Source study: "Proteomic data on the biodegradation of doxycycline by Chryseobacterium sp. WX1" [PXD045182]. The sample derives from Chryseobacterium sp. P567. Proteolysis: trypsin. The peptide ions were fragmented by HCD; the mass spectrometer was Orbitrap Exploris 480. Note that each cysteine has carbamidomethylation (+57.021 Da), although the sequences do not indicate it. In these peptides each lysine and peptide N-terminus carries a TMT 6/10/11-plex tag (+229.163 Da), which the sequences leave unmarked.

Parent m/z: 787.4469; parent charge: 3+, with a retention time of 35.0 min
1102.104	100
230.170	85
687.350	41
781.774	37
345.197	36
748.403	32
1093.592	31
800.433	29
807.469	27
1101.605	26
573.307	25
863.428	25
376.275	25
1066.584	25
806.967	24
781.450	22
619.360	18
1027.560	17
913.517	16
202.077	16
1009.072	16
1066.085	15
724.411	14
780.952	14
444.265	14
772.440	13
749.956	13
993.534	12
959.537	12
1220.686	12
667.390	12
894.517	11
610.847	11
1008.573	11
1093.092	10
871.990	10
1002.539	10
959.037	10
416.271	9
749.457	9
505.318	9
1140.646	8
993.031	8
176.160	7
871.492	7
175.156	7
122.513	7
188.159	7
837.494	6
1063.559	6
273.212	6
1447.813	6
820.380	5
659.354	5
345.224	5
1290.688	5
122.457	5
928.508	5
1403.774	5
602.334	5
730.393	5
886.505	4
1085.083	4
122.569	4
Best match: DVENILNIKDENEK
Confidence in the match: 60%
Could also be: DVENLLNIKDENEK [40%]
Mass alone cannot separate the I and L versions.
Observed mass: 2359.319 Da
Annotated peaks under the best match:
1102.104	100 "?"
230.170	85 "intact tag"
687.350	41 "b4"
781.774	37 "precursor-NH3+++"
345.197	36 "b1"
748.403	32 "y4"
1093.592	31 "?"
800.433	29 "b5"
807.469	27 "b10++ iso1"
1101.605	26 "?"
573.307	25 "b3"
863.428	25 "y5"
376.275	25 "y1"
1066.584	25 "?"
806.967	24 "b10++"
781.450	22 "precursor-H2O+++"
619.360	18 "y3"
1027.560	17 "b7"
913.517	16 "b6"
202.077	16 "?"
1009.072	16 "y13++ iso1"
1066.085	15 "?"
724.411	14 "y8++"
780.952	14 "y9++"
444.265	14 "b2"
772.440	13 "y9-NH3++"
749.956	13 "b9++ iso1"
993.534	12 "b13++ iso1"
959.537	12 "y12++ iso1"
1220.686	12 "y6"
667.390	12 "y7++"
894.517	11 "y11++"
610.847	11 "y6++"
1008.573	11 "y13++"
1093.092	10 "?"
871.990	10 "b11++ iso1"
1002.539	10 "?"
959.037	10 "y12++"
416.271	9 "a2"
749.457	9 "b9++"
505.318	9 "y2"
1140.646	8 "b8"
993.031	8 "b13++"
176.160	7 "?"
871.492	7 "b11++"
175.156	7 "?"
122.513	7 "?"
188.159	7 "?"
837.494	6 "y10++"
1063.559	6 "?"
273.212	6 "?"
1447.813	6 "y8"
820.380	5 "?"
659.354	5 "a4"
345.224	5 "?"
1290.688	5 "?"
122.457	5 "?"
928.508	5 "b12++"
1403.774	5 "?"
602.334	5 "y3-NH3"
730.393	5 "y4-H2O"
886.505	4 "?"
1085.083	4 "?"
122.569	4 "?"